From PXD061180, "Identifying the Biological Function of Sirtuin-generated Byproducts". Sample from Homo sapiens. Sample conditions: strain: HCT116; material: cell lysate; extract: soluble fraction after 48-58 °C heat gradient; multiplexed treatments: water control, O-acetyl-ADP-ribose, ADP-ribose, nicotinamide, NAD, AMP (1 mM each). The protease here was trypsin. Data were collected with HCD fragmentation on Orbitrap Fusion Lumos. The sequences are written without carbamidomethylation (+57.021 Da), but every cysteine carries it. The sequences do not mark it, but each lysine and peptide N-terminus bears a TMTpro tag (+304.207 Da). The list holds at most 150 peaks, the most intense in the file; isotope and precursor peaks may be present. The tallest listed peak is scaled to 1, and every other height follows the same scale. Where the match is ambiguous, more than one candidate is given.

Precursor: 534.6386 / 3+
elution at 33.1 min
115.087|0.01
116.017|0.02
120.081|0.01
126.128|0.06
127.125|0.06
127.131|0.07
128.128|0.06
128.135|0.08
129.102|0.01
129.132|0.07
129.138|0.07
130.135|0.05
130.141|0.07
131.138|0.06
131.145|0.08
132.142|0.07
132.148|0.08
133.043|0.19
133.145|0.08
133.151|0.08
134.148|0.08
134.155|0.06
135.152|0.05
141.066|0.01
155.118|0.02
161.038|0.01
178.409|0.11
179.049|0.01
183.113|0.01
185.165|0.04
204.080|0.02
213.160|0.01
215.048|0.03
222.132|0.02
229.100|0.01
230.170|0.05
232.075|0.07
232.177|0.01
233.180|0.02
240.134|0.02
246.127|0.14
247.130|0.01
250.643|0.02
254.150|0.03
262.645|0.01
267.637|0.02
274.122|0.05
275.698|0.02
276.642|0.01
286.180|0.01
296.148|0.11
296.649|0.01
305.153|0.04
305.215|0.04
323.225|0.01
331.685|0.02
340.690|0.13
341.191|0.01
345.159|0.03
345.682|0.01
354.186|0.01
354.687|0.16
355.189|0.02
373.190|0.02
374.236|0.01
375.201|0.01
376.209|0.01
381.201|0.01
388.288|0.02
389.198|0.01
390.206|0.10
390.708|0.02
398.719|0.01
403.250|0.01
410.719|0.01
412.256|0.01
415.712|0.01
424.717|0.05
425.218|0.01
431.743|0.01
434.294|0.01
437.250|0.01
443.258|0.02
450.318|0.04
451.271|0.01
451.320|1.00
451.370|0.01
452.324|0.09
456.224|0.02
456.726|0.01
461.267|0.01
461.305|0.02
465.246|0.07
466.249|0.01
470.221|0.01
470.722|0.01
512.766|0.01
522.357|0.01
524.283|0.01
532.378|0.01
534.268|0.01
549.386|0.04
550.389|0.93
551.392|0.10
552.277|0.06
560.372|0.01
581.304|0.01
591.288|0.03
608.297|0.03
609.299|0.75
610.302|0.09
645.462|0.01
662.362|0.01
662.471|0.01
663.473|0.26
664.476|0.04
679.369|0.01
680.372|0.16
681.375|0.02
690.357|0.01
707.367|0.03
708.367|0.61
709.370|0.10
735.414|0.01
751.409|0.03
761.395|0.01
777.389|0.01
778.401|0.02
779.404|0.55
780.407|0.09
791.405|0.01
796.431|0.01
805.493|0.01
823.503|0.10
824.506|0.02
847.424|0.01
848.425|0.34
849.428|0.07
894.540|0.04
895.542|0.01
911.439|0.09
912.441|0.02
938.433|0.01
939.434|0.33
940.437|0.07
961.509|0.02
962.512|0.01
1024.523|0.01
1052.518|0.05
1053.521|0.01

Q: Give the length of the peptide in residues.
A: 9 residues.

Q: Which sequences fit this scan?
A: CSGVACLVK - almost certain

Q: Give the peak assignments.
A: 126.128 reporter ion, 127.125 reporter ion, 127.131 reporter ion, 128.128 reporter ion, 128.135 reporter ion, 129.132 reporter ion, 129.138 reporter ion, 130.135 reporter ion, 130.141 reporter ion, 131.138 reporter ion, 131.145 reporter ion, 132.142 reporter ion, 132.148 reporter ion, 133.043 imm. C(cam), 133.145 reporter ion, 133.151 reporter ion, 134.148 reporter ion, 134.155 reporter ion, 135.152 reporter ion, 185.165 internal LV-CO, 204.080 internal AC-CO, 213.160 internal LV, 232.075 internal AC, 246.127 internal CL-CO, 247.130 internal CL-CO M+1, 274.122 internal CL, 275.698 y2 2+, 305.215 cleaved tag, 345.159 internal ACL, 373.190 internal CLV, 412.256 y4 2+, 434.294 y1-NH3, 437.250 a1, 451.320 y1, 452.324 y1 M+1, 465.246 b1, 466.249 b1 M+1, 524.283 a2, 532.378 y2-H2O, 550.389 y2, 551.392 y2 M+1, 552.277 b2, 581.304 a3, 591.288 b3-H2O, 609.299 b3, 610.302 b3 M+1, 645.462 y3-H2O, 663.473 y3, 664.476 y3 M+1, 680.372 a4, 681.375 a4 M+1, 690.357 b4-H2O, 708.367 b4, 709.370 b4 M+1, 751.409 a5, 761.395 b5-H2O, 779.404 b5, 780.407 b5 M+1, 805.493 y4-H2O, 823.503 y4, 824.506 y4 M+1, 894.540 y5, 895.542 y5 M+1, 911.439 a6, 912.441 a6 M+1, 939.434 b6, 940.437 b6 M+1, 1024.523 a7, 1052.518 b7, 1053.521 b7 M+1

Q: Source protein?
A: Actin nucleation-promoting factor WASL (WASL, O00401), residues 61 to 69.

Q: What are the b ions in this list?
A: b1, b2, b3, b4, b5, b6 and b7.